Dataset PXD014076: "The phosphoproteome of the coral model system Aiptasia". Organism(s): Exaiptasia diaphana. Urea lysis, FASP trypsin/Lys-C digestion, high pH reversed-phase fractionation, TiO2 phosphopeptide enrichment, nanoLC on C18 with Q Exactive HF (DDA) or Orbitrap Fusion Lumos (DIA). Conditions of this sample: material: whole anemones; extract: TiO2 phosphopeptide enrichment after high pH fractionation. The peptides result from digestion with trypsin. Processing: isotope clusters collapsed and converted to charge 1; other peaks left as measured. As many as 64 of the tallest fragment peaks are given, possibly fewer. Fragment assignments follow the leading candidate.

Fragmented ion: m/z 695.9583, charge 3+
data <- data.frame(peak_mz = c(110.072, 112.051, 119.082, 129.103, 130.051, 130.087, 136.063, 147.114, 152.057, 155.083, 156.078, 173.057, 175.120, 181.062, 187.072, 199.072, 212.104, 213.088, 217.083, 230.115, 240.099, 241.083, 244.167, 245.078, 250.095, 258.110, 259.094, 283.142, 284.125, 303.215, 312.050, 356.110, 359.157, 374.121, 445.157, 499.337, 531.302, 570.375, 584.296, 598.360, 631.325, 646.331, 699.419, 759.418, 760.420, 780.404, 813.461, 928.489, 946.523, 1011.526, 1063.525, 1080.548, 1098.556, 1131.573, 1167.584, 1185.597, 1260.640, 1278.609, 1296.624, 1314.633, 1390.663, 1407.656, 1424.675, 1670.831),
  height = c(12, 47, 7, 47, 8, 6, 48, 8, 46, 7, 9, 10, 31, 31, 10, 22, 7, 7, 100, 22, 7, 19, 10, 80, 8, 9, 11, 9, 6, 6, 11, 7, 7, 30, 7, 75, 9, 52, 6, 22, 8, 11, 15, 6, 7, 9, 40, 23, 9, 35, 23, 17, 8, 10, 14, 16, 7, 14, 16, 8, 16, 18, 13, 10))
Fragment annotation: 175.120 y1, 303.215 y2, 499.337 y4, 570.375 y5, 699.419 y6, 813.461 y7, 928.489 y8, 245.078 b2, 374.121 b3, 445.157 b4, 1011.526 y9-H3PO4, 1098.556 y10-H3PO4, 1185.597 y11-H3PO4, 1314.633 y12-H3PO4, 356.110 b3-H2O, 217.083 a2, 212.104 internal TQ-H2O, 230.115 internal TQ, 240.099 internal QE-H2O, 241.083 internal EE-H2O, 258.110 internal QE, 259.094 internal EE, 359.157 internal TQE
Top hit: DEEATQESST[+79.9663]DNEAPVKR
Estimated probability: 0.65
Runners-up: DEEATQESS[+79.9663]TDNEAPVKR [0.25]; DEEATQES[+79.9663]STDNEAPVKR [0.05]
The fragments leave the site open.
Protein match: High mobility group protein HMGI-C-like (A0A913XIB5) | Precursor neutral mass: 2084.853 Da